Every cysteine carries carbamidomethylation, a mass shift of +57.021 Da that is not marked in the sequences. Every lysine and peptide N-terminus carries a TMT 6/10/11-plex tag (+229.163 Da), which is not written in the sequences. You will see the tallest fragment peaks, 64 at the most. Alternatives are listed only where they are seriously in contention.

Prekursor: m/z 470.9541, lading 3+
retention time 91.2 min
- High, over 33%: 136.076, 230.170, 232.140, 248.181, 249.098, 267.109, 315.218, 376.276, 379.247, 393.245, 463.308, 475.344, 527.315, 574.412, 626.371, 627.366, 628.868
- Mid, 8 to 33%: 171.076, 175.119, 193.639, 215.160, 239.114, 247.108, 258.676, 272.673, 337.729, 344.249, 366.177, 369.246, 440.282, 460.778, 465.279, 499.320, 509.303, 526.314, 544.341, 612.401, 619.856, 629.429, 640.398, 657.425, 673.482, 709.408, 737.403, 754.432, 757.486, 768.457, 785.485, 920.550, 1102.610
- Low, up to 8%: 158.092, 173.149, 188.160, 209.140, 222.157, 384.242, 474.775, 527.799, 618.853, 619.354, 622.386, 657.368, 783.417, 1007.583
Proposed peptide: RASIQYSK
Posterior probability: 0.99
Mods: only the fixed ones | Calculated mass: 1409.8396 Da | Share of listed intensity explained: 50% | Bonds covered: 6 of 7 | Protein match: ADP-ribosyl cyclase/cyclic ADP-ribose hydrolase 2 (BST1, Q10588) | Species: Homo sapiens | Measured neutral mass: 1409.840 Da
Explained peaks: 376.276 -> y1 | 463.308 -> y2 | 626.371 -> y3 | 754.432 -> y4 | 193.639 -> b1++ | 544.341 -> b3 | 272.673 -> b3++ | 657.425 -> b4 | 785.485 -> b5 | 393.245 -> b5++ | 474.775 -> b6++ | 737.403 -> y4-NH3 | 440.282 -> b2-NH3 | 527.315 -> b3-NH3 | 640.398 -> b4-NH3 | 768.457 -> b5-NH3 | 384.242 -> b5-H2O++ | 629.429 -> a4 | 757.486 -> a5 | 465.279 -> parent-NH3+++ | 136.076 -> immonium Y | 230.170 -> tag ion

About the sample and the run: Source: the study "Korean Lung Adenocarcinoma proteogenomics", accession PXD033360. Biological source: Homo sapiens. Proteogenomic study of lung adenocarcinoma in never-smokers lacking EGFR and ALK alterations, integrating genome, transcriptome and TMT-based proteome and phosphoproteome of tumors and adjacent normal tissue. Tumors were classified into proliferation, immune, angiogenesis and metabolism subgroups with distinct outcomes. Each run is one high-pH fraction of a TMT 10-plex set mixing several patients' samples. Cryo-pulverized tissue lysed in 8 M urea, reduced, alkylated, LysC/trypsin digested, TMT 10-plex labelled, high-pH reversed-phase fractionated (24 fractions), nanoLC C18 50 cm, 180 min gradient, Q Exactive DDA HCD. Sample details: material: lung tissue; clinical group: never-smoker lung adenocarcinoma without EGFR or ALK alteration; extract: tryptic peptides, high-pH reversed-phase fraction, global proteome; fraction: 7. The proteins underwent trypsin digestion. The peptide ions were fragmented by HCD; the mass spectrometer was Q Exactive.